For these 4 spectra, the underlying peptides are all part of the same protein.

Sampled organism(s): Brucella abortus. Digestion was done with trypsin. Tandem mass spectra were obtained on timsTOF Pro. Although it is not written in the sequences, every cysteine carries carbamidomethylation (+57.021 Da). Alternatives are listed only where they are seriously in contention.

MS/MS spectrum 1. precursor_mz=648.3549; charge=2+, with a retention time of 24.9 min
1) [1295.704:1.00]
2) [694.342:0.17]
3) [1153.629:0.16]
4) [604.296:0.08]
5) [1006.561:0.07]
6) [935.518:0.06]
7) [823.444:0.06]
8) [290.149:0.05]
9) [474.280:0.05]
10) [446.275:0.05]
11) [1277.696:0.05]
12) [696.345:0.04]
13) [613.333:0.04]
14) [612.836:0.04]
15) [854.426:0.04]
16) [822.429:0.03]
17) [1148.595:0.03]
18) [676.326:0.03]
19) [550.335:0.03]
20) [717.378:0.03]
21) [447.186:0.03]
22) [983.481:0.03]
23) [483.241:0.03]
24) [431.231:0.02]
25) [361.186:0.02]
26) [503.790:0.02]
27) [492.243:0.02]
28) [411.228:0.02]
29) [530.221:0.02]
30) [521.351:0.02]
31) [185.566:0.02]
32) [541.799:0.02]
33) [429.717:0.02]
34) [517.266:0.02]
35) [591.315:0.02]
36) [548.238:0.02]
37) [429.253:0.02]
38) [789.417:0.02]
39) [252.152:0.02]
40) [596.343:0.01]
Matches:
1. AAFALKPGEYTK: 99%
Matched peaks:
411.228,y3
694.342,y6
822.429,y7
935.518,y8
1006.561,y9
503.790,y9(2+)
1153.629,y10
612.836,y11(2+)
290.149,b3
361.186,b4
474.280,b5
676.326,y6-H2O
446.275,a5
1295.704,p
447.186,PGEY internal
548.238,PGEYT internal
613.333,y11(2+)+i
Apparently also in the isolation window: IVVEHLGVDADK (2+, m/z 647.85): y6 604.296, y7 717.378, y9 983.481, b11 1148.595

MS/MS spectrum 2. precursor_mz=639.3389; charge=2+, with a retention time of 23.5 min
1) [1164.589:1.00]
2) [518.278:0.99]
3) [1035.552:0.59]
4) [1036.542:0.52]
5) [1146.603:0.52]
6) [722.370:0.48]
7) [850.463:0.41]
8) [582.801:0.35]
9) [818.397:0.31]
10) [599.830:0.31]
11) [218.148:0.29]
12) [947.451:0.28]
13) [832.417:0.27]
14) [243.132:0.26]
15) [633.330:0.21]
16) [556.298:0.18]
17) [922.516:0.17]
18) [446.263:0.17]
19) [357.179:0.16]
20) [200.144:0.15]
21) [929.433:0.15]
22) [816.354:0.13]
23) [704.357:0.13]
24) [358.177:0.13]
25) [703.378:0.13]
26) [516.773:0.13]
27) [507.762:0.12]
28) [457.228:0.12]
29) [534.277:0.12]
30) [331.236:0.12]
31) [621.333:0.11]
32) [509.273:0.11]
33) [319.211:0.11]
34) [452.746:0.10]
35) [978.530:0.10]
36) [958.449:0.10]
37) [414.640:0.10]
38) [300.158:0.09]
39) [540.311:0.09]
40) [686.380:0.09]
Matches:
1. LEGGAKFEDLAK: 99%
Matched peaks:
218.148,y2
331.236,y3
446.263,y4
722.370,y6
850.463,y7
978.530,y9
1035.552,y10
518.278,y10(2+)
1164.589,y11
582.801,y11(2+)
243.132,b2
300.158,b3
357.179,b4
703.378,b7
832.417,b8
947.451,b9
704.357,y6-H2O
452.746,y8-NH3(2+)
509.273,y10-H2O(2+)
929.433,b9-H2O

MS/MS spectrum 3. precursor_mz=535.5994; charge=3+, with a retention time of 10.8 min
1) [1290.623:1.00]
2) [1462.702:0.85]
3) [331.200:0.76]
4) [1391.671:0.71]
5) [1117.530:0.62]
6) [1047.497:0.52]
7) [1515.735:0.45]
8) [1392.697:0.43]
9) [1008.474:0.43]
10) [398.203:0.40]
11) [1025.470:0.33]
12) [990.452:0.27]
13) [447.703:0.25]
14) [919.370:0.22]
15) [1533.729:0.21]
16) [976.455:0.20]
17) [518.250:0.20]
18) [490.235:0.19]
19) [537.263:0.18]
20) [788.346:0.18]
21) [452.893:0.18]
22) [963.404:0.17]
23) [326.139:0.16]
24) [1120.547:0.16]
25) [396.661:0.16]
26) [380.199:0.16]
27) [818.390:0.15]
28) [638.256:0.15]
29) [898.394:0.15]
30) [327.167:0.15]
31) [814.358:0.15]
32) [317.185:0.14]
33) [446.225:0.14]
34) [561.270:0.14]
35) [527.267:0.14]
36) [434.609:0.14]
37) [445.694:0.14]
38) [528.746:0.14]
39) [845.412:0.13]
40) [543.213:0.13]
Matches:
1. AAATTAAASAEKDDPSK: 99%
Matched peaks:
331.200,y3
446.225,y4
818.390,y7
976.455,y9
1047.497,y10
1290.623,y13
1391.671,y14
1462.702,y15
1533.729,y16
1515.735,y16-H2O
398.203,b5-H2O

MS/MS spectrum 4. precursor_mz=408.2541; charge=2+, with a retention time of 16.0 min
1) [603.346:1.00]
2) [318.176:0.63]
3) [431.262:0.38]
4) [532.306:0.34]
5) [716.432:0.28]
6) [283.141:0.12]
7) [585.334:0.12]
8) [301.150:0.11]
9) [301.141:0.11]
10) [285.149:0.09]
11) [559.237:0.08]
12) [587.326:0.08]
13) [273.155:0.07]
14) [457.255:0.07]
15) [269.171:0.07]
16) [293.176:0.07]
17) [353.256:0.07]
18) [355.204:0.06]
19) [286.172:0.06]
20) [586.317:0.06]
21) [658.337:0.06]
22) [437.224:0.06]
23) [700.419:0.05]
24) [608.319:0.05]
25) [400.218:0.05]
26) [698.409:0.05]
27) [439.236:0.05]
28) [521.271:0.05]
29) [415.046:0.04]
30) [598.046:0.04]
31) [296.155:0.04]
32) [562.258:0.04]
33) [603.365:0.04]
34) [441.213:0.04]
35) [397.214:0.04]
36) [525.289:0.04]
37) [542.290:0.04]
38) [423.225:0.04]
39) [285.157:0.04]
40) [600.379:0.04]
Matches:
1. VLATINGK: 99%
Matched peaks:
318.176,y3
431.262,y4
532.306,y5
603.346,y6
716.432,y7
301.150,y3-NH3
585.334,y6-H2O
586.317,y6-NH3
293.176,y6-H2O(2+)
698.409,y7-H2O
285.157,ING internal
400.218,ATIN internal

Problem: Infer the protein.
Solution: Parvulin-like PPIase (BruAb1_1919, Q57AV6).

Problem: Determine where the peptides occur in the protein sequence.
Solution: AAATTAAASAEKDDPSK (46-62), VLATINGK (63-70), LEGGAKFEDLAK (192-203), AAFALKPGEYTK (232-243).

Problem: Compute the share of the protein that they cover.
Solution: 15% coverage, from 49 of 331 residues.